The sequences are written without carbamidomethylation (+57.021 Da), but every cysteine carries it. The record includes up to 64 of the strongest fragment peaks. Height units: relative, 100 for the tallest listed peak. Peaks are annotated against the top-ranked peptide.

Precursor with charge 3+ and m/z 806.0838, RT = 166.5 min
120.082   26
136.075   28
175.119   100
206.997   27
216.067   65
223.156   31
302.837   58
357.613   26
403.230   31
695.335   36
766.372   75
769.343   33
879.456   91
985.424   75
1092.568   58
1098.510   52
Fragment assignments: 136.08 [imm Y] | 175.12 [y1] | 223.16 [a2] | 403.23 [y3] | 695.34 [y5] | 766.37 [y6] | 769.34 [b7] | 879.46 [y7] | 985.42 [b9] | 1092.57 [y9] | 1098.51 [b10]
Interpretation: HINTTSDSEILLNVLAYELDR (confidence 90%)
Molecular formula: C105H170N28O37; Calculated mass: 2415.2282 Da; Precursor error: +0.6 ppm; Explained intensity: 75%; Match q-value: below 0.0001; Measured neutral mass: 2415.230 Da; Residues the ladder does not order: H1-D7, S8-E9, N13-V14, Y17-E18, L19-D20

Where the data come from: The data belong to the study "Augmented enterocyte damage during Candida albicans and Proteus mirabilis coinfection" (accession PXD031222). The study covers Candida albicans and Proteus mirabilis HI4320. The sample was digested using trypsin. Instrument = Q Exactive HF.